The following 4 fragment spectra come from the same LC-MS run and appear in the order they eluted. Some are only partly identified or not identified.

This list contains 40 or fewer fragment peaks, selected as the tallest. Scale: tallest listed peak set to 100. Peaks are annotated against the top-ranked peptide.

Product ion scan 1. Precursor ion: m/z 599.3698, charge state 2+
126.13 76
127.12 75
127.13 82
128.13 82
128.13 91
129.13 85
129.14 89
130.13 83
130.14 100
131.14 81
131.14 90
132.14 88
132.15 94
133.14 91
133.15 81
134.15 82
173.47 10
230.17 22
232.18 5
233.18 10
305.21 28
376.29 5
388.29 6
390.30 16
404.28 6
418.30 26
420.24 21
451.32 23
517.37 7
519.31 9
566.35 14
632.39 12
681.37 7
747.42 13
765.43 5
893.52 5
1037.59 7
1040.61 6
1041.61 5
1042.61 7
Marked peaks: 566.35: y4; 418.30: b1; 519.31: b2; 632.39: b3; 305.21: y2-NH3; 390.30: a1
Suggested sequence: [iTRAQ8plex]-LTLMIFR, speculative
Observed mass: 1196.725 Da

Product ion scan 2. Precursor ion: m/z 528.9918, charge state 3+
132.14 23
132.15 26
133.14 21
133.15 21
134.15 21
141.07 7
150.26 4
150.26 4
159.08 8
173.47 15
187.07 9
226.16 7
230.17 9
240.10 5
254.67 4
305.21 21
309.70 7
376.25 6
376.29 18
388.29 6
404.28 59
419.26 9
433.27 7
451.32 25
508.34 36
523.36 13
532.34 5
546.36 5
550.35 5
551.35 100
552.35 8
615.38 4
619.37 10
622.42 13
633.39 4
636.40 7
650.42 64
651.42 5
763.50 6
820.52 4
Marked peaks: 451.32: y1; 226.16: y1++; 550.35: y2; 622.42: b3; 376.29: b4++; 532.34: y2-H2O; 523.36: p-H2O+++
Suggested sequence: [iTRAQ8plex]-FGIENGIVK[iTRAQ8plex], speculative
Observed mass: 1583.954 Da

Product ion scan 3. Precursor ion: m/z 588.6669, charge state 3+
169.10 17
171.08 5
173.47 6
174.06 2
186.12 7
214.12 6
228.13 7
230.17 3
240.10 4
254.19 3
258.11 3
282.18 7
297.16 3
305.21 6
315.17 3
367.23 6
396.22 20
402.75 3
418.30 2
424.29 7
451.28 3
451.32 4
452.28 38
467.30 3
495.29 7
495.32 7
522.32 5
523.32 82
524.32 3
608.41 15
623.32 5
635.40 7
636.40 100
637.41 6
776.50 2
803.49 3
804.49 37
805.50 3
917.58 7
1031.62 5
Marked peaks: -
Suggested sequence: unknown
Observed mass: 1762.979 Da

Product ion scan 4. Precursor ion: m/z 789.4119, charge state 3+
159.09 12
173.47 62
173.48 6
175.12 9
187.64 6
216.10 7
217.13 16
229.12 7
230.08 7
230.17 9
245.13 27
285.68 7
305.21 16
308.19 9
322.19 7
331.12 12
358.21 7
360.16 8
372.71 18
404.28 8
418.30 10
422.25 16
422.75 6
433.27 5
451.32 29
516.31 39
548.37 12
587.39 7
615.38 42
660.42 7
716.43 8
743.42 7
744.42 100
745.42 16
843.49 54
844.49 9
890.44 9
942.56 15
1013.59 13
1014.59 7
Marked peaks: -
Suggested sequence: unknown
Observed mass: 2365.214 Da

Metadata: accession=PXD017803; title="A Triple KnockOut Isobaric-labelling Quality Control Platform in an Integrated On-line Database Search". The sample under study is from Saccharomyces cerevisiae. Yeast digests labelled with TMTpro following the SL-TMT protocol; analysed on Orbitrap Fusion/Fusion Lumos by real-time search SPS-MS3 or high-resolution MS2. Protein digestion was performed with trypsin. The technique used to fragment the peptides was HCD. Expect fragment mass errors of up to 0.5 m/z.